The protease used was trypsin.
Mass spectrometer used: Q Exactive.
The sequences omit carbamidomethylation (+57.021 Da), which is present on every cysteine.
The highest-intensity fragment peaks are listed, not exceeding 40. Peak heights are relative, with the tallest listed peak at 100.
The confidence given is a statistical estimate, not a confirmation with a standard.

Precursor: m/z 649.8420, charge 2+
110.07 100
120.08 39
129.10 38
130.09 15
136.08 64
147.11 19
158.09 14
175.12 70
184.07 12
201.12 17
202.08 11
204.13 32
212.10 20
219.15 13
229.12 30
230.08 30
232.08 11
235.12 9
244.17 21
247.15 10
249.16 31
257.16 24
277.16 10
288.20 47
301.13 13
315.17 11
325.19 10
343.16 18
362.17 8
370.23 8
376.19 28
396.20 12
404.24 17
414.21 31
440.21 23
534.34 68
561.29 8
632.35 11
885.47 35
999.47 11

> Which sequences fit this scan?
IYHPNIDLEGK
P(correct): 0.99

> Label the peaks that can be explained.
H immonium: 110.07
y1-H2O: 129.10
y1-NH3: 130.09
Y immonium: 136.08
y1: 147.11
y2: 204.13
a2: 249.16
b2: 277.16
y3-H2O: 315.17
PNI internal: 325.19
NID internal: 343.16
b3-H2O: 396.20
b3: 414.21
PNID internal: 440.21
y5: 561.29
y8: 885.47

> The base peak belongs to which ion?
The ion H immonium gives the peak at m/z 110.07; it corresponds to the immonium ion of histidine.